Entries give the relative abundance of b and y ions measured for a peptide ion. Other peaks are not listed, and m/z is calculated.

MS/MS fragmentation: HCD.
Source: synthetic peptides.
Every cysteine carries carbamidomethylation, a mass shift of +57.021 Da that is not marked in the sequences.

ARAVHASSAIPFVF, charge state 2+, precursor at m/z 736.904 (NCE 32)
964.532(999) = b10+,
426.228(550) = b9++,
482.770(422) = b10++,
531.296(300) = b11++,
509.276(270) = y4+,
851.448(263) = b9+,
265.155(213) = y2+,
390.709(143) = b8++,
604.830(110) = b12++,
1208.653(105) = b12+,
412.223(101) = y3+,
347.193(60) = b7++,
166.086(59) = y1+,
535.310(45) = b5+,
654.365(37) = b13++,
606.347(35) = b6+,
398.251(22) = b4+,
780.411(17) = b8+,
780.429(17) = y7+,
693.379(13) = b7+,
1307.722(8) = b13+,
622.360(8) = y5+,
299.183(5) = b3+,
228.146(4) = b2+

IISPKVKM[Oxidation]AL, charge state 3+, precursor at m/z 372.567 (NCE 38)
132.102(999) = y1+,
478.269(387) = y4+,
401.746(365) = y7++,
350.174(352) = y3+,
705.433(303) = y6+,
577.338(301) = y5+,
203.139(255) = y2+,
802.486(200) = y7+,
353.220(190) = y6++

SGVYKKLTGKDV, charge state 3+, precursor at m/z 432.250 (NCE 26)
526.311(999) = y9++,
604.356(503) = y11++,
575.845(441) = y10++,
519.277(356) = y5+,
589.332(211) = b11++,
531.819(210) = b10++,
145.061(181) = b2+,
418.230(180) = y4+,
244.129(170) = b3+,
444.779(161) = y8++,
760.456(151) = y7+,
388.737(147) = b7++,
663.382(113) = b6+,
632.361(110) = y6+,
467.771(103) = b9++,
233.113(72) = y2+,
118.086(52) = y1+,
316.684(48) = y6++,
380.732(45) = y7++,
888.551(38) = y8+,
361.208(36) = y3+,
407.193(28) = b4+,
260.142(25) = y5++,
934.536(21) = b9+,
776.466(20) = b7+,
332.195(20) = b6++,
1051.615(19) = y9+,
535.287(15) = b5+,
439.261(10) = b8++

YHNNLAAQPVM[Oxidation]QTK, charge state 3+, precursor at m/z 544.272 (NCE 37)
719.376(999) = y6+,
529.215(700) = b4+,
642.299(526) = b5+,
713.337(520) = b6+,
301.130(454) = b2+,
360.191(386) = y6++,
523.254(372) = y4+,
622.323(201) = y5+,
784.374(145) = b7+,
415.172(144) = b3+,
321.653(127) = b5++,
376.219(125) = y3+,
248.160(115) = y2+,
357.172(98) = b6++,
147.113(59) = y1+,
505.246(50) = b9++,
265.111(33) = b4++,
424.221(28) = y7++,
912.432(28) = b8+,
918.471(28) = y8+,
392.690(23) = b7++,
847.434(11) = y7+,
311.665(7) = y5++,
989.508(5) = y9+

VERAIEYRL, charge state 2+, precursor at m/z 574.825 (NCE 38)
698.383(999) = b6+,
451.266(501) = y3+,
764.430(367) = y6+,
580.309(256) = y4+,
861.446(196) = b7+,
569.341(183) = b5+,
385.219(180) = b3+,
460.769(156) = y7++,
693.393(154) = y5+,
229.118(148) = b2+,
509.277(123) = b8++,
456.257(96) = b4+,
132.102(57) = y1+,
525.291(42) = y8++,
288.203(33) = y2+,
349.695(13) = b6++

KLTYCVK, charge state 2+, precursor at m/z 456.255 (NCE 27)
670.323(999) = y5+,
783.407(744) = y6+,
147.113(584) = y1+,
765.396(197) = b6+,
569.275(168) = y4+,
242.186(139) = b2+,
406.212(105) = y3+,
246.181(100) = y2+,
666.328(84) = b5+,
343.234(21) = b3+

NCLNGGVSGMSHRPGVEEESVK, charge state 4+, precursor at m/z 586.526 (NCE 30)
814.888(999) = y15++,
543.595(517) = y15+++,
771.372(419) = y14++,
275.081(404) = b2+,
677.341(387) = y12++,
652.646(354) = y19+++,
921.444(323) = y18++,
690.341(262) = y20+++,
614.632(243) = y18+++,
147.113(186) = y1+,
978.466(158) = y19++,
514.584(147) = y14+++,
864.423(134) = y16++,
633.826(129) = y11++,
742.862(114) = y13++,
388.165(100) = b3+,
576.618(96) = y16+++,
565.296(95) = y10++,
595.625(93) = y17+++,
616.251(90) = b6+,
973.484(81) = y9+,
892.933(80) = y17++,
720.341(72) = y6+,
333.213(66) = y3+,
451.897(63) = y12+++,
487.245(55) = y9++,
462.256(49) = y4+,
495.577(41) = y13+++,
502.208(34) = b4+

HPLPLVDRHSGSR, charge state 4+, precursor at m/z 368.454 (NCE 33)
457.234(999) = y8++,
348.203(683) = b3+,
407.699(451) = y7++,
562.302(430) = y10++,
350.186(369) = y6++,
235.119(343) = b2+,
513.776(335) = y9++,
445.249(161) = y12+++,
445.256(161) = b4+,
175.119(148) = y1+,
543.263(123) = y5+,
406.204(112) = y4+,
558.340(96) = b5+,
319.172(82) = y3+,
272.135(60) = y5++,
375.204(56) = y10+++,
618.844(29) = y11++,
262.151(22) = y2+,
223.132(16) = b4++,
305.158(16) = y8+++,
203.606(15) = y4++,
233.793(15) = y6+++